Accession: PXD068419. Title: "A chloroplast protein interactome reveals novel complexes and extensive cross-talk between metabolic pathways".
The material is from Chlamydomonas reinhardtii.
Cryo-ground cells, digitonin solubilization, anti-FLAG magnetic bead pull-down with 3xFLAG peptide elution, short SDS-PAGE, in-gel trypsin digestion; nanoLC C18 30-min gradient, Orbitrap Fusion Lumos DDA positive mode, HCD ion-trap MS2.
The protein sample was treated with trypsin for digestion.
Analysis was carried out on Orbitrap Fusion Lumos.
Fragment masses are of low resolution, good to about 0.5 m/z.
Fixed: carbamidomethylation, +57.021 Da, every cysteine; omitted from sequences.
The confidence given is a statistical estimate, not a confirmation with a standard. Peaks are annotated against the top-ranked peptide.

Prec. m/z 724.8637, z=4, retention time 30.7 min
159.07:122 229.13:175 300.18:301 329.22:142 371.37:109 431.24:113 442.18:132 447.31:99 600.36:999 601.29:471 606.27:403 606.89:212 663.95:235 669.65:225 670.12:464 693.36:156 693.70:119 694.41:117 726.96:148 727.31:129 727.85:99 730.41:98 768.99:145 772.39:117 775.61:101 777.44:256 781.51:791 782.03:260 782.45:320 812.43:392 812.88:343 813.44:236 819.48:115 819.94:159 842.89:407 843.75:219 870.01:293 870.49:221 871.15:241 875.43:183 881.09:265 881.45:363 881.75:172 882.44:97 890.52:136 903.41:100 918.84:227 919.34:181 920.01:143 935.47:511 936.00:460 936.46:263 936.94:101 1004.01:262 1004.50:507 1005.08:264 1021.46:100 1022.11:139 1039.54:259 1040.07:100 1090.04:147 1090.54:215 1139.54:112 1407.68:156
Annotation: 600.36 [y6]; 812.43 [y8 +PD]; 606.27 [y12 2+]; 768.99 [y15 2+ +PLD]; 812.88 [y16 2+ +S]; 935.47 [y18 2+ +MD]; 1004.01 [y19 2+ +H]; 670.12 [y19 3+]; 1039.54 [y20 2+ +A]; 693.70 [y20 3+]; 1090.04 [y21 2+ +T]; 727.31 [y21 3+]; 781.51 [y22 3+ +Y]; 842.89 [y24 3+ +AL]; 881.45 [y25 3+ +D]; 371.37 [b4]; 442.18 [b5 +A]; 819.48 [b8 +LYT]; 890.52 [b9 +A]; 663.95 [y13 2+ or y19-H2O 3+]; 870.01 [y17 2+ or b17-H2O 2+]; 601.29 [y6 iso1]
Possible peptides:
- AALDALYTAHMDSPLDAATRPDPAAVSR, probability 99%
Monoisotopic mass: 2895.4185 Da | Mass error: +2.5 ppm | Matched intensity: 48% | Backbone bonds with an ion: 13 of 27 | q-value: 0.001 | Source protein: SAP domain-containing protein (CHLRE_15g635650v5, A0A0M5MUP5) | Position in protein: 648-675 | Organism: Chlamydomonas reinhardtii | Measured neutral mass: 2895.426 Da | Order not fixed by the main ion series: A1-L3, M11-D12, P14-D16, A17-R20, P21-D22, P23-R28